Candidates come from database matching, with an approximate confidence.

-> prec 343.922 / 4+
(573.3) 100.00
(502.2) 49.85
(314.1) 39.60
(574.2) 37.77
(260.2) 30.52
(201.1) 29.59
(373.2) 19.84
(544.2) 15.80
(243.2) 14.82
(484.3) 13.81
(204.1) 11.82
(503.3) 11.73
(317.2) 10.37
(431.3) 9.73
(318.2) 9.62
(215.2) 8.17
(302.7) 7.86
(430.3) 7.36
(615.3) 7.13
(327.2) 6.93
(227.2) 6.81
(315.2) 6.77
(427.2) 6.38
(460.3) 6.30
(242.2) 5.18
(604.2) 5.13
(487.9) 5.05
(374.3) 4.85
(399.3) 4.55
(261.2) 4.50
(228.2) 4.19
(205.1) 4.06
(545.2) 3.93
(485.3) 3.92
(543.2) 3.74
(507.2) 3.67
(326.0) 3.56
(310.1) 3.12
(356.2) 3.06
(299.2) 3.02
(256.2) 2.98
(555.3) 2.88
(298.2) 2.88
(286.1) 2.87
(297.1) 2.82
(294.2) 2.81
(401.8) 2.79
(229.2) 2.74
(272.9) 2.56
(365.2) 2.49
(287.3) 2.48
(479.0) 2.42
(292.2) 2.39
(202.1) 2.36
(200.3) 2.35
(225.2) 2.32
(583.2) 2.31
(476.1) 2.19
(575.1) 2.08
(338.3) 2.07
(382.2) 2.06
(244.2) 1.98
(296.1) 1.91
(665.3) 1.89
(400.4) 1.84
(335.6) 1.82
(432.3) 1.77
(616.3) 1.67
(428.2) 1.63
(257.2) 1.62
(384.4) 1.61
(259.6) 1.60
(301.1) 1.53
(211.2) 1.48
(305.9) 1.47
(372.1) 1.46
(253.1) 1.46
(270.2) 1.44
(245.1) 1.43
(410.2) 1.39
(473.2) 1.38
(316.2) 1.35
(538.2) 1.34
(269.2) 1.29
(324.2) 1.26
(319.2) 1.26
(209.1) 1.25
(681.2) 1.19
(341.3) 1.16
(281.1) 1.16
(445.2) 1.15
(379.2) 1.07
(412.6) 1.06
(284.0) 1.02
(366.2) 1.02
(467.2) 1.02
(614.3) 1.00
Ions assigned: y2 +FK (294.2), y3 +A (365.2), y4 +H (502.2), y9²⁺ (544.2), y10²⁺ +G (573.3), b4 (399.3), y4-H2O (484.3), a2 (201.1), y4 M+1 (503.3)
Best hit: DLGLDGHYHAFK [0.99]
PTMs: none
Matched intensity: 36%
Bonds covered: 6 of 11
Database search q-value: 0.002
Species: Bacillus subtilis
Precursor neutral mass: 1371.659 Da
Residues the ladder does not order: D1-L2, D5-Y8, F11-K12

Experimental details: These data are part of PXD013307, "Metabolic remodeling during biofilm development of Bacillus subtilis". Sample origin: Bacillus subtilis subsp. subtilis NCIB 3610 = ATCC 6051 = DSM 10. Conditions of this sample: strain: NCIB 3610; material: pellicle biofilm cells; time: 32 h. Proteolysis: trypsin. Acquired with HCD fragmentation. Fragment masses are of low resolution, good to about 0.5 m/z.